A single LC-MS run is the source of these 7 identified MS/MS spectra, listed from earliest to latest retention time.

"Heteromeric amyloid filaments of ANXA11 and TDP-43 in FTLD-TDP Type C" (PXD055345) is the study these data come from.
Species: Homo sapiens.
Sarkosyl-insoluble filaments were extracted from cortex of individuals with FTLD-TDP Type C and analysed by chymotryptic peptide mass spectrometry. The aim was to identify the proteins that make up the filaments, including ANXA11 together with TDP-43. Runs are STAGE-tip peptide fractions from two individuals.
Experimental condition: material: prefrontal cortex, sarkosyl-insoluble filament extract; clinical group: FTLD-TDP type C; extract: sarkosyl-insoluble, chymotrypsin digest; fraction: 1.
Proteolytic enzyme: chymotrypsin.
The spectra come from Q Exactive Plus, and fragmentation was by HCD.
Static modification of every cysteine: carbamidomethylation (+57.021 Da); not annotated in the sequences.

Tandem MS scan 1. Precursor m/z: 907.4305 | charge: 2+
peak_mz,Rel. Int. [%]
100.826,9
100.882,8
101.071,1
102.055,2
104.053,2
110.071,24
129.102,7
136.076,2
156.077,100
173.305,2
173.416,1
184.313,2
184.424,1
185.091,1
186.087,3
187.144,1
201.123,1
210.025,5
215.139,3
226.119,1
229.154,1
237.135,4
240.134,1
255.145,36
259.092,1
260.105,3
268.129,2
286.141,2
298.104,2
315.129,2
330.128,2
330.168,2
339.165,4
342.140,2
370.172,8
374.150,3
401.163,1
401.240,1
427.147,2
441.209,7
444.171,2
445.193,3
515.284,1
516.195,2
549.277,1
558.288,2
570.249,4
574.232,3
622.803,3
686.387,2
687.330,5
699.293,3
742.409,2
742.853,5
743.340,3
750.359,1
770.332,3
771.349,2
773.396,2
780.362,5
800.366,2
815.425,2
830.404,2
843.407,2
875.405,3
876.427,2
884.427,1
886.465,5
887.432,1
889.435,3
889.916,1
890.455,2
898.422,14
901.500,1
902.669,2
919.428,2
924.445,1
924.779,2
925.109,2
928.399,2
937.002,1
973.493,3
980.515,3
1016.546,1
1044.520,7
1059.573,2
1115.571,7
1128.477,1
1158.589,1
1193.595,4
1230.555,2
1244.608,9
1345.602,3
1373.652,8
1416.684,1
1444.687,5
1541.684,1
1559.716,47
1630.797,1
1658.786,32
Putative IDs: {"LTDVTREASAAEEADVH": "near certain, 99%"}
Ion assignments: imm E (102.055); imm H (110.071); y1 (156.077); a2 (187.144); int(VT) (201.123); b2 (215.139); y2-18 (237.135); y2 (255.145); int(EE) (259.092); int(ADV) (286.141); int(AEE) (330.128); b3 (330.168); y3 (370.172); int(AAEE) (401.163); y4 (441.209); b11-18^2 (549.277); b11^2 (558.288); y5 (570.249); b12^2 (622.803); b6 (686.387); b13^2 (687.330); y6 (699.293); y14^2 (742.853); y7 (770.332); b15-18^2 (771.349); b15^2 (780.362); y15^2 (800.366); b7 (815.425); b8 (886.465); precursor-18^2 (898.422); y9 (928.399); b9 (973.493); b10 (1044.520); b11 (1115.571); y11 (1128.477); b12 (1244.608); b13 (1373.652); b14 (1444.687); b15 (1559.716); a16 (1630.797); b16 (1658.786)

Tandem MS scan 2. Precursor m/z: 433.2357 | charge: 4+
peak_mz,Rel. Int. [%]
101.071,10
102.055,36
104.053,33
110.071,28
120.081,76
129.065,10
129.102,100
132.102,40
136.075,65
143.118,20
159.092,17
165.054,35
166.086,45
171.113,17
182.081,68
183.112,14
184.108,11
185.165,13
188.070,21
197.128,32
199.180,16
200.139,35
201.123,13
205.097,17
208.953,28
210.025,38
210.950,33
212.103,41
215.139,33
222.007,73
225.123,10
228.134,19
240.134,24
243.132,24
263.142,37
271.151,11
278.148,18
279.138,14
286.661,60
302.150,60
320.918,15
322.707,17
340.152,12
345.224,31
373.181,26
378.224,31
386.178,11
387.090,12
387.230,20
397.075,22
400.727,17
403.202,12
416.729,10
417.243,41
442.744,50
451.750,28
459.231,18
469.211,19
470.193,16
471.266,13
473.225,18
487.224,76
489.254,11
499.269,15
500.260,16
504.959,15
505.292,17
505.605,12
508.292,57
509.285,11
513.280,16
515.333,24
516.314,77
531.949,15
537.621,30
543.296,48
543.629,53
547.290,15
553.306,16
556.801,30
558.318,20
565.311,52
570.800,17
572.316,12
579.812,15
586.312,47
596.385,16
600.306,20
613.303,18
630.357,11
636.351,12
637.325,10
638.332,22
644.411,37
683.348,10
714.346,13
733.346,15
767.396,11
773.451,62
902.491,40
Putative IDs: {"TDRNLNLEEKVREL at M+1": "near certain, 99%"}
Ion assignments: imm E (102.055); y1 (132.102); y2-18 (243.132); y5^2 (322.707); b3 (373.181); y6-18^2 (378.224); int(DRN) (386.178); y6^2 (387.230); y3 (417.243); y7-18^2 (442.744); y7^2 (451.750); a4 (459.231); b4-18 (469.211); b4-17 (470.193); b4 (487.224); y12^3 (504.959); y12^3 13C (505.292); y8^2 (508.292); y4 (516.314); y13^3 (543.296); y13^3 13C (543.629); y9-17^2 (556.801); y9^2 (565.311); a5 (572.316); b5 (600.306); y5 (644.411); b6 (714.346); y6 (773.451); y7 (902.491)

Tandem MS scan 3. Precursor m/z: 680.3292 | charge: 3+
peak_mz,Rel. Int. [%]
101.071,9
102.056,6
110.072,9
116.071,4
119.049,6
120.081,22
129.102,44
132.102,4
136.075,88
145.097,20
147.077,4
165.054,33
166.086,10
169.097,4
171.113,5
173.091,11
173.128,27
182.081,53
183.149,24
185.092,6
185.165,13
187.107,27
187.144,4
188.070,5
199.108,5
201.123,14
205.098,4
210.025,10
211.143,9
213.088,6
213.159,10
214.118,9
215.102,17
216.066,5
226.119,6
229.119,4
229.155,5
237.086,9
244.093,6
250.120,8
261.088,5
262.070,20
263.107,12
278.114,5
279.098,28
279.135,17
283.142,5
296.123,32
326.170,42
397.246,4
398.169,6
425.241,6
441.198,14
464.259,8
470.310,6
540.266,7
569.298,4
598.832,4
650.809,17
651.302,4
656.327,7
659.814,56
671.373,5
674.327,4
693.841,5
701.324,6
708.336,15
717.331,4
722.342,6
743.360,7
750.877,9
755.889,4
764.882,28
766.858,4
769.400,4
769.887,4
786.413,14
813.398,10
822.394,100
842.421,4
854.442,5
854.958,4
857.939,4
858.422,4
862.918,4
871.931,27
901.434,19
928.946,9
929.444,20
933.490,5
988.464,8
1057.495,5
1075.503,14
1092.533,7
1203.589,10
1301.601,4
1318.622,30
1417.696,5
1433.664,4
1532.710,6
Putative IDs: {"SLLRGGSDDSSKDPIDVNY at M+1": "near certain, 99%"}
Ion assignments: imm Y (136.075); a2 (173.128); y1 (182.081); int(PI-28) (183.149); int(DP-28) (185.092); int(DV-28) (187.107); b2 (201.123); int(PI) (211.143); int(DP) (213.088); int(VN) (214.118); int(DV) (215.102); int(ID) (229.119); y2-18 (278.114); y2-17 (279.098); y2 (296.123); int(DPI) (326.170); int(PIDV) (425.241); int(DPID) (441.198); b4 (470.310); b13-18^2 (650.809); b13-17^2 (651.302); b13^2 (659.814); b7 (671.373); precursor-17^3 (674.327); b14^2 (708.336); b15-18^2 (755.889); b15^2 (764.882); b8 (786.413); b16-18^2 (813.398); b16^2 (822.394); b17-18^2 (862.918); b17^2 (871.931); b9 (901.434); b18^2 (928.946); b18^2 13C (929.444); b10 (988.464); b11-18 (1057.495); b11 (1075.503); b12 (1203.589); b13-17 (1301.601); b13 (1318.622)

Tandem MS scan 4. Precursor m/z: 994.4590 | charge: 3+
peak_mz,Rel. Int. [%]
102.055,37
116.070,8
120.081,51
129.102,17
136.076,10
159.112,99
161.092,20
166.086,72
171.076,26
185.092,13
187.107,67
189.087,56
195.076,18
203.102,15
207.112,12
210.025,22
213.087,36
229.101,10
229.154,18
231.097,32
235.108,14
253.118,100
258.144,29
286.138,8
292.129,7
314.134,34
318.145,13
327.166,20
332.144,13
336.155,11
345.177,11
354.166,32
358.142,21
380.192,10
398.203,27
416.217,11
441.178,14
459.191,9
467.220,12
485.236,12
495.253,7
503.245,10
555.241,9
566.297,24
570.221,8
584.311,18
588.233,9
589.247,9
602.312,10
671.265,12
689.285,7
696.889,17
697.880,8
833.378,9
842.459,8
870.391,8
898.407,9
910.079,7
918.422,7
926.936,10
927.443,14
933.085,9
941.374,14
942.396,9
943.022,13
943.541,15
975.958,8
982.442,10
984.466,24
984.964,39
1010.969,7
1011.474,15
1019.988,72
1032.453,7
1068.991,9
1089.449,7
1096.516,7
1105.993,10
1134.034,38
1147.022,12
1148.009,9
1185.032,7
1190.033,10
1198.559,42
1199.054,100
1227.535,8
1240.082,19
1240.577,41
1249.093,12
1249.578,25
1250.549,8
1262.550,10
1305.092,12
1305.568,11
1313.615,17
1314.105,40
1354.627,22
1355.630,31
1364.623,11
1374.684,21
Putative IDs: {"SVASASVIEKQNLEGDHSDAPMETETSF at M+2": "near certain, 98%"}
Ion assignments: imm E (102.055); imm F (120.081); a2 (159.112); int(TS-28) (161.092); y1 (166.086); int(TS-18) (171.076); b2 (187.107); int(TS) (189.087); int(ET-28) (203.102); int(ET-18) (213.087); int(PM) (229.101); int(ET) (231.097); y2-18 (235.108); y2 (253.118); b3 (258.144); int(TET-18) (314.134); b4-18 (327.166); int(TET) (332.144); y3-18 (336.155); b4 (345.177); y3 (354.166); int(PME) (358.142); b5-18 (398.203); b5 (416.217); int(PMET) (459.191); b6-18 (485.236); b6 (503.245); int(PMETE) (588.233); b7 (602.312); int(PMETET) (689.285); b19-17^2 (975.958); b19^2 (984.466); b19^2 13C (984.964); b20-18^2 (1010.969); b20-17^2 (1011.474); b20^2 (1019.988); b22^2 (1134.034); b23-17^2 (1190.033); b23^2 (1198.559); b23^2 13C (1199.054); b24-18^2 (1240.082); b24-17^2 (1240.577); b25-17^2 (1305.092)

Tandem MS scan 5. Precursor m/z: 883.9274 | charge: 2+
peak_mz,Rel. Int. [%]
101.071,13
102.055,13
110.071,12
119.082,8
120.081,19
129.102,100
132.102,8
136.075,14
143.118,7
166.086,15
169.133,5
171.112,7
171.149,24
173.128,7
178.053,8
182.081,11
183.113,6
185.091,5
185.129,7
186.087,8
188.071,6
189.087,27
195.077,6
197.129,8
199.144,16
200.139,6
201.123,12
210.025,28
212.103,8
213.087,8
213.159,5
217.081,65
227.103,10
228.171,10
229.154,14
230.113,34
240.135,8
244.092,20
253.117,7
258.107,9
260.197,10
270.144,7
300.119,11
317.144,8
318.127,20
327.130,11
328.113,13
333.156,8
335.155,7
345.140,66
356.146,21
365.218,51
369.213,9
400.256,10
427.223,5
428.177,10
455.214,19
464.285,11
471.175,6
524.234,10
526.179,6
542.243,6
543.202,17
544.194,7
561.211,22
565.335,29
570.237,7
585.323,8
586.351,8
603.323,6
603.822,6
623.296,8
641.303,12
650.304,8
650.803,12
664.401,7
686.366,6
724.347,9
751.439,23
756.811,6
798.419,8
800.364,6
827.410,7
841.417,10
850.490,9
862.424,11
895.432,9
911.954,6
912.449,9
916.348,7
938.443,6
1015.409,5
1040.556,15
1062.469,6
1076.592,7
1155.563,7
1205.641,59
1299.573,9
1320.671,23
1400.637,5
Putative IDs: {"SETQDPEEVSVTVKAF at M+1": "near certain, 99%"}
Ion assignments: imm Q (101.071); imm E (102.055); imm F (120.081); y1 (166.086); a2 (189.087); b2 (217.081); b3-18 (300.119); b3 (318.127); int(TQD-18) (327.130); int(TQD) (345.140); int(PEE) (356.146); y3 (365.218); int(TVKA) (400.256); b4-18 (428.177); int(PEEV) (455.214); y4 (464.285); int(PEEVS) (542.243); b5-18 (543.202); b5-17 (544.194); b5 (561.211); y5 (565.335); y11^2 (603.323); y11^2 13C (603.822); y6 (664.401); y7 (751.439); y8 (850.490); b8 (916.348); b9 (1015.409); y11 (1205.641); y12 (1320.671)

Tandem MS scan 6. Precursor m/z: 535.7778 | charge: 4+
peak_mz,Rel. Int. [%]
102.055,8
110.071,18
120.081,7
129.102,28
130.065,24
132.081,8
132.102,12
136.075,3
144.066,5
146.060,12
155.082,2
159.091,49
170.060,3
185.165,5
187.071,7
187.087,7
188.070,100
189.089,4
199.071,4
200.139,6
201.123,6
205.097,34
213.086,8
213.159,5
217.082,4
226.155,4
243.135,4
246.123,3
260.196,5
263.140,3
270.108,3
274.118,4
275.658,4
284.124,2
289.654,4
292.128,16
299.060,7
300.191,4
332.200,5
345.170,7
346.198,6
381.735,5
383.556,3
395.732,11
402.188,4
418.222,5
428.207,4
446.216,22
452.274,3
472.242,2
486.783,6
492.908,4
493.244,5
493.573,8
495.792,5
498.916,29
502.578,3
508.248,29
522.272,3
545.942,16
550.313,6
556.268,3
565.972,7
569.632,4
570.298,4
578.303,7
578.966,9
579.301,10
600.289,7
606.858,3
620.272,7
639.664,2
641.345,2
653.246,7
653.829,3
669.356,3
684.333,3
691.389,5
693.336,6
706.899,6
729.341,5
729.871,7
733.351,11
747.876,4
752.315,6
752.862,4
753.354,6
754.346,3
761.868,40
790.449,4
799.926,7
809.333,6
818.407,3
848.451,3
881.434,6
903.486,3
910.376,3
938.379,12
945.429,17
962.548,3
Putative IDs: {"DTAKGM[Oxidation]LPDPKNTHIVISW at M+1": "near certain, 99%"}
Ion assignments: imm H (110.071); imm W (159.091); y1-18 (187.087); a2 (189.089); b2-18 (199.071); y1 (205.097); b2 (217.082); b3-18 (270.108); y2-18 (274.118); y2 (292.128); int(VIS) (300.191); b14^3 (508.248); b15^3 (545.942); b6-64 (556.268); int(PKNTH) (578.303); b16^3 (578.966); b16^3 13C (579.301); b6 (620.272); b7-64 (669.356); b13-18^2 (684.333); int(PKNTHI) (691.389); b13^2 (693.336); b7 (733.351); b14-18^2 (752.862); b14-17^2 (753.354); b14^2 (761.868); b15^2 (818.407); b9-64 (881.434); b9 (945.429)

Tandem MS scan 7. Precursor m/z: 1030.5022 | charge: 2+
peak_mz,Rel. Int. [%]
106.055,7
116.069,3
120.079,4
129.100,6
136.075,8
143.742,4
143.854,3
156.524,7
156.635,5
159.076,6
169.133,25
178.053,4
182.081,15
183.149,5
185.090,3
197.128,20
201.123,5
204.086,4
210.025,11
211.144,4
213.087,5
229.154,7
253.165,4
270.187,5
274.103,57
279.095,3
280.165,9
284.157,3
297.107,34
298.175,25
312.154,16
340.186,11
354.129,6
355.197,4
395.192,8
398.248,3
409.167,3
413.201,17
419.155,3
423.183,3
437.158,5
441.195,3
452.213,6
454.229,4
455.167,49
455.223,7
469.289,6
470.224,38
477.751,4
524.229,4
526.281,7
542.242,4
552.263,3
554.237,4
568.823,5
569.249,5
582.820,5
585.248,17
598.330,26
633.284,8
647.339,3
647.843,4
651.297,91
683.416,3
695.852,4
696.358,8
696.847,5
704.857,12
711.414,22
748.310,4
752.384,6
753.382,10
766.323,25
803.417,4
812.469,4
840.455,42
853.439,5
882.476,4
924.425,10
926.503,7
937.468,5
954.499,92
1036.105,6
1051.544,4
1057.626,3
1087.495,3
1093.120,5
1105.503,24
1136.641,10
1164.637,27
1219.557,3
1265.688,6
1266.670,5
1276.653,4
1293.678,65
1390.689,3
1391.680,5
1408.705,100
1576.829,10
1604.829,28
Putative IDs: {"LRQAEIENPLEDPVTGDY at M+1": "near certain, 99%"}
Ion assignments: imm Y (136.075); int(TG) (159.076); int(PV-28) (169.133); y1 (182.081); int(PL-28) (183.149); int(DP-28) (185.090); int(PV) (197.128); int(VT) (201.123); int(PL) (211.144); int(DP) (213.087); b2-17 (253.165); int(TGD) (274.103); y2-18 (279.095); int(PVT-18) (280.165); y2 (297.107); int(PVT) (298.175); int(DPV) (312.154); int(PLE) (340.186); y3 (354.129); int(PVTG) (355.197); b3 (398.248); int(DPVT) (413.201); int(EDPV) (441.195); int(IENP) (454.229); b4 (469.289); int(PVTGD) (470.224); b9^2 (526.281); int(PLEDP) (552.263); b10^2 (582.820); b5 (598.330); y6-18 (633.284); b11^2 (647.339); b11^2 13C (647.843); y6 (651.297); a6 (683.416); b12-18^2 (695.852); b12-18^2 13C (696.358); b12^2 (704.857); b6 (711.414); y7-18 (748.310); b13^2 (753.382); y7 (766.323); b7 (840.455); b15^2 (853.439); a8 (926.503); b8-17 (937.468); b8 (954.499); b9 (1051.544); y10-18 (1087.495); y10 (1105.503); a10 (1136.641); b10 (1164.637); a11 (1265.688); b11-17 (1276.653); b11 (1293.678); b12-18 (1390.689); b12-17 (1391.680); b12 (1408.705); a14 (1576.829); b14 (1604.829)